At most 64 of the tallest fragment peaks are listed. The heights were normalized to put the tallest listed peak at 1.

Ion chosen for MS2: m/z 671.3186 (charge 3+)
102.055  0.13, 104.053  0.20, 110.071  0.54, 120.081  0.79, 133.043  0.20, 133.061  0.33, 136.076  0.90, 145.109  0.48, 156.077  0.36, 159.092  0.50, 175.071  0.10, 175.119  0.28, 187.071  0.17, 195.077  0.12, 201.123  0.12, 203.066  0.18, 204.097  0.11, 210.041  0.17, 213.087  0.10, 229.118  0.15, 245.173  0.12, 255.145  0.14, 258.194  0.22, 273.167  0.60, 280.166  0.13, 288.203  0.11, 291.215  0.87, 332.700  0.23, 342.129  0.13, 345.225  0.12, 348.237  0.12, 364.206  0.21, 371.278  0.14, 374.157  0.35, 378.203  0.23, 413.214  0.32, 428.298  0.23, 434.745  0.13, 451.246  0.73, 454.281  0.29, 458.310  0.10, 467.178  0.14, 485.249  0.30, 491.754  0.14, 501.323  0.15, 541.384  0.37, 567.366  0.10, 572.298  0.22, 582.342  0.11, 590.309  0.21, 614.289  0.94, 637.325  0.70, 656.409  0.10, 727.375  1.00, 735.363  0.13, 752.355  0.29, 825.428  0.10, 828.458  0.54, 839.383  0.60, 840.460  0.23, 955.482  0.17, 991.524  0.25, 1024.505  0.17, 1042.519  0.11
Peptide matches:
- (+144.10)-QPDELLDSMSDWC(+57.02)K(+144.10) 99%
Precursor error: +3.4 ppm
Backbone bonds with an ion: 12 of 13
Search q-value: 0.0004
Protein match: Oligoribonuclease, mitochondrial (Rexo2, Q9D8S4)
Location: 85-98
Measured neutral mass: 2010.934 Da
Assignments:
y1: 291.215
y2: 451.246
y3: 637.325
y4: 752.355
y5: 839.383
b1: 273.167
b3: 485.249
b4: 614.289
b5: 727.375
b6: 840.460
b7: 955.482
b8: 1042.519
b8-H2O: 1024.505
a1: 245.173
int DS-CO: 175.071
int LD-CO: 201.123
int DS: 203.066
int PD: 213.087
int LD: 229.118
int PDE: 342.129
imm E: 102.055
imm M: 104.053
imm C(cam): 133.043
imm W: 159.092
cleaved tag: 145.109

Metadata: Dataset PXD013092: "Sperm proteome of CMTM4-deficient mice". The sample was obtained from Mus musculus. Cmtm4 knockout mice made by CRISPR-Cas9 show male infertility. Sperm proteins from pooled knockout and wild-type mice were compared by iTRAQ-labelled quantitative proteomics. The sample: material: sperm; itraq mix: Cmtm4 knockout and wild type. The proteins were cleaved with trypsin. The instrument was Q Exactive.